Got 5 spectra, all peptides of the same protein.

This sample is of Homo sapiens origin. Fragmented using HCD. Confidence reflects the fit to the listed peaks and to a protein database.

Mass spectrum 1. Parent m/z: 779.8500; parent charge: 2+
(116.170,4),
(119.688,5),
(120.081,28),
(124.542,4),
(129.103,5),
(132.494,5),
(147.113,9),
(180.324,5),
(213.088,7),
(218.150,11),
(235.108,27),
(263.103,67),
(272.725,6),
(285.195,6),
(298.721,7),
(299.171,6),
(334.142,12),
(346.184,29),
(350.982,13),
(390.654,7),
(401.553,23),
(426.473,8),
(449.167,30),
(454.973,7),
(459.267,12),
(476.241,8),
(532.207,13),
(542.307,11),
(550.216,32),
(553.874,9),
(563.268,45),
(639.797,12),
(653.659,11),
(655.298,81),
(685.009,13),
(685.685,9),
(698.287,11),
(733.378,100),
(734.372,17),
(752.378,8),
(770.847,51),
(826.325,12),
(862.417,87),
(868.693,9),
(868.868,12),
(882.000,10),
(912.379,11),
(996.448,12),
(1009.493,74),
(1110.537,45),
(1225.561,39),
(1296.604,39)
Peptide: FDADTFEGLSEEAK
Assignment confidence: 99%
Close rivals: n/a
Peaks accounted for: y7+ (733.38) | y8+ (862.42) | y9+ (1009.49) | b2+ (263.10) | parent-H2O++ (770.85) | y10+ (1110.54) | y5+ (563.27) | y11+ (1225.56) | y12+ (1296.60) | b5+ (550.22) | b4+ (449.17) | immonium F (120.08) | a2+ (235.11) | b5-H2O+ (532.21) | b9+ (996.45) | y12-H2O++ (639.80) | b7+ (826.33) | b3+ (334.14) | y2+ (218.15) | y1+ (147.11) | y4+ (476.24) | y1-H2O+ (129.10)

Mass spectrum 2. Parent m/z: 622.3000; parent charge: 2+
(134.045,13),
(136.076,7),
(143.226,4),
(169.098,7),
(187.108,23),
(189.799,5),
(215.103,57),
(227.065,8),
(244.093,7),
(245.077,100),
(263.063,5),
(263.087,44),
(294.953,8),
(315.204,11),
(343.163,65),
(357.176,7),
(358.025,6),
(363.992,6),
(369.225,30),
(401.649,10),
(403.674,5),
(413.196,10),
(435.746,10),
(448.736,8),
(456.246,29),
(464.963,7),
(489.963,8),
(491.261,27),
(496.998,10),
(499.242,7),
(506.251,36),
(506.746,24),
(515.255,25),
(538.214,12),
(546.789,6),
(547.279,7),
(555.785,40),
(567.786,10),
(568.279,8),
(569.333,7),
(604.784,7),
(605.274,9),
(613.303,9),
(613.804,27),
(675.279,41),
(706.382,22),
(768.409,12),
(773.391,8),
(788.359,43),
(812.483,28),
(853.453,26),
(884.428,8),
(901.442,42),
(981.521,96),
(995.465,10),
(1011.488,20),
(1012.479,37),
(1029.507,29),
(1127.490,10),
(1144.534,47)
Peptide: VDQLLHFQED
Assignment confidence: 99%
Close rivals: n/a
Peaks accounted for: y2-H2O+ (245.08) | b8+ (981.52) | b3+ (343.16) | b2+ (215.10) | y9+ (1144.53) | y2+ (263.09) | y6+ (788.36) | y7+ (901.44) | y5+ (675.28) | b9++ (555.79) | y8-NH3+ (1012.48) | y8-H2O++ (506.25) | y8+ (1029.51) | b4+ (456.25) | b8++ (491.26) | b7+ (853.45) | y8++ (515.26) | y8-NH3++ (506.75) | a2+ (187.11) | b6+ (706.38) | y8-H2O+ (1011.49) | y1+ (134.05) | y4+ (538.21) | y9-NH3+ (1127.49) | internal-HFQ (413.20) | parent-H2O++ (613.30) | y7-NH3+ (884.43) | b9-NH3++ (547.28) | internal-DQL (357.18) | b5+ (569.33) | internal-DQ (244.09)

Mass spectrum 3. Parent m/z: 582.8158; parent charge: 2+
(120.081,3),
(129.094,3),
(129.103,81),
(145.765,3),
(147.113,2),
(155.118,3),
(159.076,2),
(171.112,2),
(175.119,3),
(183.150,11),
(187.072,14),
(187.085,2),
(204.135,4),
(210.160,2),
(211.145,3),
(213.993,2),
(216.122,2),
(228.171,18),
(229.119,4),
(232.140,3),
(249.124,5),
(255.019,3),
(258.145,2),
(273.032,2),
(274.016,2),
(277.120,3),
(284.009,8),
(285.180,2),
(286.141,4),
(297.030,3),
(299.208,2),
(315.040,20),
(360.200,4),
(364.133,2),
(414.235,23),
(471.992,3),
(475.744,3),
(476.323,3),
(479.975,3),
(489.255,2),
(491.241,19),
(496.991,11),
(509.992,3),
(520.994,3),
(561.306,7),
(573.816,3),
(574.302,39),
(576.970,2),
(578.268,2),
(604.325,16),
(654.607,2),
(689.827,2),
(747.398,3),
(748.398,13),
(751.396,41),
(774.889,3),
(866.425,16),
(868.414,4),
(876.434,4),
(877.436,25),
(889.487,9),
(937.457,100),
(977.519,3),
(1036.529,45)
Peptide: KVADFLMQGR
Assignment confidence: 99%
Close rivals: n/a
Peaks accounted for: y8+ (937.46) | y9+ (1036.53) | y6+ (751.40) | parent-NH3++ (574.30) | b4+ (414.24) | y4+ (491.24) | b2+ (228.17) | y7+ (866.43) | y5+ (604.33) | internal-AD (187.07) | b5+ (561.31) | internal-VAD (286.14) | y3+ (360.20) | immonium F (120.08) | y2+ (232.14) | y1+ (175.12) | b2-NH3+ (211.15) | internal-AD-CO (159.08) | b3+ (299.21) | b2-H2O+ (210.16) | internal-VA (171.11)

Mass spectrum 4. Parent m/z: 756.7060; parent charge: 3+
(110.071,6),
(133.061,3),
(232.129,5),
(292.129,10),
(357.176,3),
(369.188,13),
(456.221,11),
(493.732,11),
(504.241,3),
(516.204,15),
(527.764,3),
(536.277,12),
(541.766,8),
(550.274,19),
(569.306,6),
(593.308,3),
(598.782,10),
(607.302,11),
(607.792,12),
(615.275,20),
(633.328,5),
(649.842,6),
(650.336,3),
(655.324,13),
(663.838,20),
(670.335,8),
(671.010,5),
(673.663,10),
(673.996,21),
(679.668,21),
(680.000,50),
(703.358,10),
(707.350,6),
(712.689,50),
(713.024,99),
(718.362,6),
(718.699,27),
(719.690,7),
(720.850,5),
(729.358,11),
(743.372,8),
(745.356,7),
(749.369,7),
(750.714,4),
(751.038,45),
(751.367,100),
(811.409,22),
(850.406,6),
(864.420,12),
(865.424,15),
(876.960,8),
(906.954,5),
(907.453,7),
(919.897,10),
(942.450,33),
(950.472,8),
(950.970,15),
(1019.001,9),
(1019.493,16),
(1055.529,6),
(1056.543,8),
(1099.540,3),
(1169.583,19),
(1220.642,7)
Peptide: DREDVKNEINIMNQLSHVN
Assignment confidence: 99%
Close rivals: n/a
Peaks accounted for: parent-NH3+++ iso1 (751.37) | parent-NH3+++ (751.04) | y8+ (942.45) | y7+ (811.41) | b11++ (663.84) | b5+ (615.28) | b9++ (550.27) | y10+ (1169.58) | b4+ (516.20) | b16++ iso1 (950.97) | b11-NH3++ (655.32) | y3+ (369.19) | b8++ (493.73) | b12++ (729.36) | y4+ (456.22) | b10++ (607.30) | b10-NH3++ (598.78) | b17++ (1019.00) | b16++ (950.47) | y15++ (876.96) | b9-NH3++ (541.77) | b6+ (743.37) | b15++ iso1 (907.45) | y5+ (569.31) | b14++ (850.41) | y9+ (1055.53) | immonium H (110.07) | y18+++ (718.36) | y2+ (232.13) | b12-NH3++ (720.85) | b15++ (906.95) | y11-NH3++ (633.33) | parent-H2O+++ (750.71) | b9+ (1099.54) | internal-NEI (357.18) | y1+ (133.06)

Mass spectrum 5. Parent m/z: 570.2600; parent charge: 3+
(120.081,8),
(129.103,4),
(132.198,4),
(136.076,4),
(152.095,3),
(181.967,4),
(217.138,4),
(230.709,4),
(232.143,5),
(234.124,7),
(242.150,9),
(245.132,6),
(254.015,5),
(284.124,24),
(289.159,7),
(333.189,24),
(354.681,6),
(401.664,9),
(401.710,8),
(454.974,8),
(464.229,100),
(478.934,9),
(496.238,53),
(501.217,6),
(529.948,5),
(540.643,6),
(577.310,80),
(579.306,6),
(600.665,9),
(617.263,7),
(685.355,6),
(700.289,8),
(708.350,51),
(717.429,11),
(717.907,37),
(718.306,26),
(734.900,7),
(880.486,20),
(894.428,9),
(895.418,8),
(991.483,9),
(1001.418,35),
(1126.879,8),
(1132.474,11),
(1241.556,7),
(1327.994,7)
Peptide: IQEMDTPGEMLMTGR
Assignment confidence: 99%
Close rivals: n/a
Peaks accounted for: y4+ (464.23) | y5+ (577.31) | y9++ (496.24) | y6+ (708.35) | b9+ (1001.42) | b6+ (718.31) | internal-PGE (284.12) | y3+ (333.19) | b10+ (1132.47) | y8+ (894.43) | b2+ (242.15) | y9+ (991.48) | b6-H2O+ (700.29) | b5+ (617.26) | y5++ (289.16) | y6++ (354.68) | internal-ML (245.13) | y2+ (232.14) | internal-ML-CO (217.14)

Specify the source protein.
Myosin light chain kinase 3 (MYLK3, Q32MK0).

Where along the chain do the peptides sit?
VDQLLHFQED (36-45), KVADFLMQGR (136-145), IQEMDTPGEMLMTGR (339-353), DREDVKNEINIMNQLSHVN (553-571), FDADTFEGLSEEAK (731-744).

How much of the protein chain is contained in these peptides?
68 of 819 residues, which is 8%.